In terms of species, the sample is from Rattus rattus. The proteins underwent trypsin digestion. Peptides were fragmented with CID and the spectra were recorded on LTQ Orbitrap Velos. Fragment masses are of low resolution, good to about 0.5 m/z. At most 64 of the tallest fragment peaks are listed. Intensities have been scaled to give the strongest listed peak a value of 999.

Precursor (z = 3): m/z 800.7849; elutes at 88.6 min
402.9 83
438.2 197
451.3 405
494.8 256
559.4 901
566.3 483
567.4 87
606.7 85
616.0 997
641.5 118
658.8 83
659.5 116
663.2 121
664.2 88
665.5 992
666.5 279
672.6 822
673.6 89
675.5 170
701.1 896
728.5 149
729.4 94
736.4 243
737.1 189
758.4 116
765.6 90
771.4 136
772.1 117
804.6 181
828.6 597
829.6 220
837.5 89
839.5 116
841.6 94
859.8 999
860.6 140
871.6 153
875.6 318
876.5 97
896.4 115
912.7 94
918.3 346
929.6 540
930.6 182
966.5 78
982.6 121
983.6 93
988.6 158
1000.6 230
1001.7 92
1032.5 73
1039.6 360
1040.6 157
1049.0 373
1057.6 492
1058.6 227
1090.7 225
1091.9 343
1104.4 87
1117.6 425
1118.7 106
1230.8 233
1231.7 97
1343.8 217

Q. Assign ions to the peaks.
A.
451.3,y1
566.3,y2
665.5,y3
828.6,y4
929.6,y5
1000.6,y6
1057.6,y7
675.5,b4
804.6,b5
875.6,b6
988.6,b7
1117.6,b8
559.4,b8²⁺
1230.8,b9
616.0,b9²⁺
1343.8,b10
672.6,b10²⁺
701.1,b11²⁺
736.4,b12²⁺
918.3,b15²⁺
1039.6,y7-H2O
859.8,b14-H2O²⁺
966.5,b16-H2O²⁺
567.4,y2 isotope
666.5,y3 isotope
829.6,y4 isotope
876.5,b6 isotope
930.6,y5 isotope
1001.7,y6 isotope
1058.6,y7 isotope
1118.7,b8 isotope
1231.7,b9 isotope

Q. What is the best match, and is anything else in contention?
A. [+304.2054]-EAAVEALELLGATYVDK[+304.2054]
Certainty: 0.99

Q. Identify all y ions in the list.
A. y1, y2, y3, y4, y5, y6 and y7.

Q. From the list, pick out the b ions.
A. b4, b5, b6, b7, b8, b9, b10, b11, b12 and b15.